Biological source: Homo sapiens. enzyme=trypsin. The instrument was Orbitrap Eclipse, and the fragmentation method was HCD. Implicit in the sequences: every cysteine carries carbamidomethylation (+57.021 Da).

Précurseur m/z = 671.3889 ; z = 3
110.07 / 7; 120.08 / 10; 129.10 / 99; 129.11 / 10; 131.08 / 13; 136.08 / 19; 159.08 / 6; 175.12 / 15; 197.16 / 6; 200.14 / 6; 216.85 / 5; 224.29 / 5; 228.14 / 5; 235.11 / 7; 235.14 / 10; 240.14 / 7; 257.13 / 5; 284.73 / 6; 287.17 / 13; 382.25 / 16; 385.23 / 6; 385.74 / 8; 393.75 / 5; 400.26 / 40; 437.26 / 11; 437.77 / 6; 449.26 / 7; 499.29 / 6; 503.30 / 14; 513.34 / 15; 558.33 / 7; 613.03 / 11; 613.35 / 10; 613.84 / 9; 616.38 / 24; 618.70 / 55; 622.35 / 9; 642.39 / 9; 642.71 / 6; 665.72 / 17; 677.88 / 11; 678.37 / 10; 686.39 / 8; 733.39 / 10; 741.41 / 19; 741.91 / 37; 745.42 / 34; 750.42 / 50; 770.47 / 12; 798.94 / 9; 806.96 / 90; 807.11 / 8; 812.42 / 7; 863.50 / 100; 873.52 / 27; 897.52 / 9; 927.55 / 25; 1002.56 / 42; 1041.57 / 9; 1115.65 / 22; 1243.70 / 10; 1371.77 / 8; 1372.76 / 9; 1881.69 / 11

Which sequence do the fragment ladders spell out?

The precursor has m/z 671.3889 and charge 3+, which gives a neutral mass of 2011.145 Da.

y series, C-terminal residue first, counted from water plus a proton (19.018):
y1 175.12: +156.10 = R
y 503.30: +328.18 = an open gap
y 616.38: +113.08 = L/I
y 745.42: +129.04 = E
y 873.52: +128.10 = K
y 1002.56: +129.04 = E
y 1115.65: +113.09 = L/I
y 1243.70: +128.05 = Q
y 1371.77: +128.07 = Q
Step from the final y ion to the whole peptide (MH+): 640.38 = an open gap

b fragments, read from the N-terminus, starting with one proton (1.007):
b2 159.08: +158.07 = perhaps A + S, or G + T (order unknown)
b3 287.17: +128.09 = K
b4 400.26: +113.09 = L/I
b5 513.34: +113.08 = L/I
b 897.52: +384.18 = an open gap

Given the precursor mass, the b ion at 513.34 and the y ion at 1371.77 break bonds that are 128.05 apart: Q

The steps fix [gap 158.07]KLLQQQLEKEL[gap 328.18]R, where a mass stands for residues that they leave open. I and L are not distinguished.

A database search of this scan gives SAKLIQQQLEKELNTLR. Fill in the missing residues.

- SA: calculated 158.069, observed 158.07
- NTL: calculated 328.175, observed 328.18
Calculated mass 2011.143 Da; observed 2011.145 Da.

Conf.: 99%
Assigned peaks: 175.12 [y1], 503.30 [y4], 616.38 [y5], 745.42 [y6], 873.52 [y7], 437.26 [y7++], 1002.56 [y8], 1115.65 [y9], 558.33 [y9++], 1243.70 [y10], 622.35 [y10++], 1371.77 [y11], 686.39 [y11++], 750.42 [y12++], 806.96 [y13++], 863.50 [y14++], 927.55 [y15++], 618.70 [y15+++], 159.08 [b2], 287.17 [b3], 400.26 [b4], 513.34 [b5], 385.23 [b7++], 897.52 [b8], 449.26 [b8++], 613.35 [y10-H2O++], 613.84 [y10-NH3++], 677.88 [y11-NH3++], 741.41 [y12-H2O++], 741.91 [y12-NH3++], 382.25 [b4-H2O], 131.08 [a2], 665.72 [p-NH3+++], 200.14 [internal AK], 228.14 [internal LN], 257.13 [internal QQ], 129.11 [immonium R]